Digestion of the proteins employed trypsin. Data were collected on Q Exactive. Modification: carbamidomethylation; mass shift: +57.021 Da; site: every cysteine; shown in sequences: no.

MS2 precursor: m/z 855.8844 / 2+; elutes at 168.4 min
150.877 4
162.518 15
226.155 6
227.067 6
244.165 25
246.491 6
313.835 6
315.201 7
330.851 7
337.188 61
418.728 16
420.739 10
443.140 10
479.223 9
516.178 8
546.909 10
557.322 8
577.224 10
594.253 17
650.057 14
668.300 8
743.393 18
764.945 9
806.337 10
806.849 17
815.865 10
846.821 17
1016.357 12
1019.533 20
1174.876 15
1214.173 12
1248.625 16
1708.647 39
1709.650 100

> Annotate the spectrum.
m/z 244.17: y_2 +PK
m/z 315.20: y_3 +A
m/z 557.32: y_5 +IE
m/z 743.39: y_7 +DA
m/z 1019.53: y_9 +YL
m/z 1248.63: y_11 +ND
m/z 226.16: y_2-H2O
m/z 479.22: b_5-H3PO4
m/z 594.25: b_6-H3PO4

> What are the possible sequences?
[Gln->pyro-Glu]-QAS[Phospho]LNDYLDAIEAPK, very strong, 99%

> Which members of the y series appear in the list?
y2, y3, y5, y7, y9 and y11.

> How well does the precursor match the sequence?
The theoretical value, m/z 855.8848, yields a relative error of -0.4 ppm.